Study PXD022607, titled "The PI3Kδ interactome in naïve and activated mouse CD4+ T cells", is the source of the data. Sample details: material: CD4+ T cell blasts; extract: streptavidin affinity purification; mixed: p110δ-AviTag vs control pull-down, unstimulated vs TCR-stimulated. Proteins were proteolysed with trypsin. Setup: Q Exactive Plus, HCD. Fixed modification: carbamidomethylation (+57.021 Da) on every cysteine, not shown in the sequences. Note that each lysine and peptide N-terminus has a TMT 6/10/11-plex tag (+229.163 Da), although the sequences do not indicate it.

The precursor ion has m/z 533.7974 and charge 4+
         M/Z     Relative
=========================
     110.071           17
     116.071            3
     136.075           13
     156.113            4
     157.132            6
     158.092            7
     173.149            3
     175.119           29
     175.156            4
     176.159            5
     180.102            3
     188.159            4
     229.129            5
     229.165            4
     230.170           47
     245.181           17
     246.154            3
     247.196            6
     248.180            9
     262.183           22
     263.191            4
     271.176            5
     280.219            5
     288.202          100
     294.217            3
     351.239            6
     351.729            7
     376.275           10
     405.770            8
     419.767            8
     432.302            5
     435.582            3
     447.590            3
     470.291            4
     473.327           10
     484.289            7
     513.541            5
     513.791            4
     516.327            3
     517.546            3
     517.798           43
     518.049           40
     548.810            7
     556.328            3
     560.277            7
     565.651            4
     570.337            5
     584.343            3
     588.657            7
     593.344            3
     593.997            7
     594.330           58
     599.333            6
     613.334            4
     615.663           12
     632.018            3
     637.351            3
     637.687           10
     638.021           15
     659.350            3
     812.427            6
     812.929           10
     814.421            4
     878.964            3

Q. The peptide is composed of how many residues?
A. 11 residues in total.

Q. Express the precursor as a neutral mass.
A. It is 2131.160 Da, since (m/z − 1.00728) × 4 gives that value.

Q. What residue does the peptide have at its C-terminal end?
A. It is arginine (R).

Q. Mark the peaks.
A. immonium H 110.071; y1-NH3 158.092; y1 175.119; whole tag 230.170; y2-NH3 271.176; y2 288.202; b1^2 294.217; b2^2 351.239; b3^2 419.767; b4^2 484.289; p-CH4SO^4 517.798; p-CH4SO^4 M+1 518.049; b5^2 548.810; b6^2 613.334; b9^3 615.663

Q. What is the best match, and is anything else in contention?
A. KNHEEEM(ox)KDLR [0.99]

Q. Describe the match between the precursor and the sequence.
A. By calculation the m/z is 533.7989, which means an error of -2.8 ppm.

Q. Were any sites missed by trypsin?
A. 2 in total, after K1 and K8.